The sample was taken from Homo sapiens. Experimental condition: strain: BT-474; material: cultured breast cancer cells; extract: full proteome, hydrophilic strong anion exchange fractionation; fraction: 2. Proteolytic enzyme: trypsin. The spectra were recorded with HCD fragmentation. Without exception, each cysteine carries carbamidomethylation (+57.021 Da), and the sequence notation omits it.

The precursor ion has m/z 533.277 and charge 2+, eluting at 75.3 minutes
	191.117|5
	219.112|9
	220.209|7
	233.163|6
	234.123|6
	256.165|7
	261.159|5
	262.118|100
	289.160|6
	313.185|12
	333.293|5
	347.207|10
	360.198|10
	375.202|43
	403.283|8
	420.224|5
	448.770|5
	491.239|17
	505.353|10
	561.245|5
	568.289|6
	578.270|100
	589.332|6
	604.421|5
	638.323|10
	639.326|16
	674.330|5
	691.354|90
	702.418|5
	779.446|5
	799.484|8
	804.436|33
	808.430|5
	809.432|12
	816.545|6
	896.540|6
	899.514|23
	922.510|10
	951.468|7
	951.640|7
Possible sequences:
1. (+43.01)-AFLLSMANR (prob. 99%)
Modifications: carbamylation on the N-terminus | Formula: C46H76N14O13S | Monoisotopic mass: 1064.5437 Da | Source protein: NK-tumor recognition protein (NKTR, P30414) | Organism: Homo sapiens
Fragment matches:
	191.117|5 "?"
	219.112|9 "?"
	220.209|7 "?"
	233.163|6 "internal FL-CO"
	234.123|6 "a2"
	256.165|7 "?"
	261.159|5 "internal FL"
	262.118|100 "b2"
	289.160|6 "y2"
	313.185|12 "?"
	333.293|5 "?"
	347.207|10 "a3"
	360.198|10 "y3"
	375.202|43 "b3"
	403.283|8 "?"
	420.224|5 "?"
	448.770|5 "?"
	491.239|17 "y4"
	505.353|10 "?"
	561.245|5 "y5-NH3"
	568.289|6 "?"
	578.270|100 "y5"
	589.332|6 "?"
	604.421|5 "?"
	638.323|10 "?"
	639.326|16 "?"
	674.330|5 "y6-NH3"
	691.354|90 "y6"
	702.418|5 "?"
	779.446|5 "?"
	799.484|8 "?"
	804.436|33 "y7"
	808.430|5 "?"
	809.432|12 "?"
	816.545|6 "?"
	896.540|6 "?"
	899.514|23 "?"
	922.510|10 "?"
	951.468|7 "?"
	951.640|7 "?"